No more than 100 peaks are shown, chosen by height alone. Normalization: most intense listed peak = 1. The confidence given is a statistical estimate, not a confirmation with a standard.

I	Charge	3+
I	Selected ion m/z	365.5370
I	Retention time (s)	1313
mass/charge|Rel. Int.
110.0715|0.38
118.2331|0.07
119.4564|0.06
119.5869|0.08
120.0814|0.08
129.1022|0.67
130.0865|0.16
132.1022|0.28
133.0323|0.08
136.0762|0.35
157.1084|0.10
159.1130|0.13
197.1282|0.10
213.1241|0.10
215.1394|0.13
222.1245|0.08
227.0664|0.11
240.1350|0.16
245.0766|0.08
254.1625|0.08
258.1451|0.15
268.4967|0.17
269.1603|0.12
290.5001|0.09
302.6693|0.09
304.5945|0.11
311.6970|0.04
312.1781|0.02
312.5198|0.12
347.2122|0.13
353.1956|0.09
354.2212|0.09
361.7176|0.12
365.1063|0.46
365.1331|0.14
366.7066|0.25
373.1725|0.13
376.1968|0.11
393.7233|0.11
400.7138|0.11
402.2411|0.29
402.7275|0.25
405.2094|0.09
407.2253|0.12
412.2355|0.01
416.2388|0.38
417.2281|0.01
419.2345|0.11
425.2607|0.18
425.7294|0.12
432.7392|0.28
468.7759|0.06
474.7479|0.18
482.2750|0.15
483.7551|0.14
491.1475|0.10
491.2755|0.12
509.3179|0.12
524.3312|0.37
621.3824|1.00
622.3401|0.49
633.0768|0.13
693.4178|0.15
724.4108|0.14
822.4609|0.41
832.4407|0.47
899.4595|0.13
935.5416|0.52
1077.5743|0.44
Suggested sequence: KEDTPVRHL
Certainty: very high, 99%
Alternatives: none close
Chemical formula: C47H79N15O15
Error: +1.1 ppm
Share of listed intensity explained: 27%
Bond coverage: 8 of 8
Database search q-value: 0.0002
Organism: Homo sapiens
Residues whose order the peaks leave open: none
Fragment annotation: Imm-H at 110.07; y1+ at 132.10; b2-H2O+ at 240.14; b2+ at 258.15; y2+ at 269.16; y6++ at 361.72; b3+ at 373.17; b7-NH3++ at 405.21; y7++ at 419.23; y3+ at 425.26; y8-H2O++ at 474.75; y8++ at 483.76; y4+ at 524.33; y5+ at 621.38

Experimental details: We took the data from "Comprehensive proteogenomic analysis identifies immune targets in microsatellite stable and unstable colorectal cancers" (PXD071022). The specimen is from Homo sapiens. Sample conditions: material: primary tumor tissue (large intestine); clinical group: colorectal adenocarcinoma; extract: HLA class I peptides (W6/32 immunoprecipitation). The peptides were measured without protease digestion. Acquisition was done on Orbitrap Ascend.